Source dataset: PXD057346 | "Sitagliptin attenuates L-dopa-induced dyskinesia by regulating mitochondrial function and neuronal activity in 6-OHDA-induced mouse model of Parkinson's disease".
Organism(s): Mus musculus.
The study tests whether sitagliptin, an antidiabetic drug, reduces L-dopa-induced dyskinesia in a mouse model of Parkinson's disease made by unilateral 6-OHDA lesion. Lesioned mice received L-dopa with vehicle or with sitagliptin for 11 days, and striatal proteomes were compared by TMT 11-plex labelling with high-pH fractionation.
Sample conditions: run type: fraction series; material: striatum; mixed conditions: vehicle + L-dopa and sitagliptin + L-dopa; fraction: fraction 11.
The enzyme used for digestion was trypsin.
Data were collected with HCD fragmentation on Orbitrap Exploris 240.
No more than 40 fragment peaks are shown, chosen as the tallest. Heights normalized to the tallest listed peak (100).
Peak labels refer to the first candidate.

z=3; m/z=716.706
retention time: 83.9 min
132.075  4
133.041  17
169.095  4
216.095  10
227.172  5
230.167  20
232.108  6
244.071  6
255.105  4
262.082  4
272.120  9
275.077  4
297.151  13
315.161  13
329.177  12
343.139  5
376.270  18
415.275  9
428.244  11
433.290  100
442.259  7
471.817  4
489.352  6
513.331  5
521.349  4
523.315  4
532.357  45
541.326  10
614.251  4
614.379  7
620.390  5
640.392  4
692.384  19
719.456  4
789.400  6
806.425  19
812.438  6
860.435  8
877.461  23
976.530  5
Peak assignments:
133.041	imm. C(cam)
169.095	b2-H2O
216.095	int(SQ)
227.172	int(LL)
230.167	whole tag
244.071	int(C[Carbamidomethyl]T-H2O)
262.082	int(C[Carbamidomethyl]T)
272.120	int(VDG)
275.077	int(NC[Carbamidomethyl])
297.151	b3-H2O
315.161	b3
329.177	int(SQL)
376.270	y1
428.244	b4
433.290	y2
442.259	int(SQLL)
513.331	a5
523.315	b5-H2O
532.357	y3
541.326	b5
640.392	b6
692.384	y4
789.400	y5-NH3
806.425	y5
812.438	b8
860.435	y6-NH3
877.461	y6
976.530	y7
Shortlist:
1. VSQLLVDGVC[Carbamidomethyl]TVANC[Carbamidomethyl]VGK[TMT6plex], 99%
Monoisotopic mass: 2147.1282 Da
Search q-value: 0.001
Protein: Spartin (Spart, Q8R1X6)
Species: Mus musculus
Measured neutral mass: 2147.096 Da
Stretches of unproven order: V1-Q3, D7-G8, V9-T11